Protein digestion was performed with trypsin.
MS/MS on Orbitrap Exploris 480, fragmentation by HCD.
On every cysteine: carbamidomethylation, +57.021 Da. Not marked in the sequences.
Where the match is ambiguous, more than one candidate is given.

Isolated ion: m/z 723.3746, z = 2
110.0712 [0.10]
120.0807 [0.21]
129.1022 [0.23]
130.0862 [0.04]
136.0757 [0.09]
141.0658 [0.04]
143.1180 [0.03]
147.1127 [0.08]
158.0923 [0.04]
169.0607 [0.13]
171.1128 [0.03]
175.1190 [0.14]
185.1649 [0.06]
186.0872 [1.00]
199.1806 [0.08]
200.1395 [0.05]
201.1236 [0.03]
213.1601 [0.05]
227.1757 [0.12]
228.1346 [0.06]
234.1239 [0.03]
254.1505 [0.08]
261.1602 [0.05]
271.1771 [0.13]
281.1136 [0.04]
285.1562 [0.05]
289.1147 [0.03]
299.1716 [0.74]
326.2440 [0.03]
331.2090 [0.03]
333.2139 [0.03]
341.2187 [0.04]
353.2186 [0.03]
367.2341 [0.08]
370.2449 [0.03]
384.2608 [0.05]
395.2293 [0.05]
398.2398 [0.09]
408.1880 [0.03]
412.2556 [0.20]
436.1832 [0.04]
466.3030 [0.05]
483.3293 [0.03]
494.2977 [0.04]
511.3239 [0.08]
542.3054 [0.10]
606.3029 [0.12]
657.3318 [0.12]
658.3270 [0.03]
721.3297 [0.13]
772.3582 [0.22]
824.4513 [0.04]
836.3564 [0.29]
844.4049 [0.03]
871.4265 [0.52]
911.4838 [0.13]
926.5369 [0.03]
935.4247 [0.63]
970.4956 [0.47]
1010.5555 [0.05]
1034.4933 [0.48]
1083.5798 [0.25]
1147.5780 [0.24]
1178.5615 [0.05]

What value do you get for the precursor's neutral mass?
Evaluating 2 × (m/z − 1.00728) gives 1444.735 Da.

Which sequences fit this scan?
  ANILVVDDQM[+15.9949]GVR, probability 99%

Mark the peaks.
y1 +R	175.12
y3 +GV	331.21
y5 +QM[+15.9949]	606.30
y6 +D	721.33
y7 +D	836.36
y8 +V	935.42
y9 +V	1034.49
y10 +L	1147.58
b2 +AN	186.09
b3 +I	299.17
b4 +L	412.26
b5 +V	511.32
y5-CH4SO	542.31
y6-CH4SO	657.33
y7-CH4SO	772.36
y8-CH4SO	871.43
y9-CH4SO	970.50
y10-CH4SO	1083.58
b2-NH3	169.06
b4-NH3	395.23
b5-NH3	494.30
a2	158.09
a3	271.18
a4	384.26
a5	483.33
internal-LV-CO	185.16
internal-IL-CO	199.18
internal-NI-CO	200.14
internal-LV	213.16
internal-IL	227.18
internal-NI	228.13
internal-ILV	326.24
internal-NIL	341.22
Apparently also in the isolation window: SSNFVSGAYTVSVK, charge 2, m/z 723.37; its peaks: y1 147.11, b3 289.11, y3 333.21, b4 436.18, y8 824.45, y9 911.48, y10 1010.56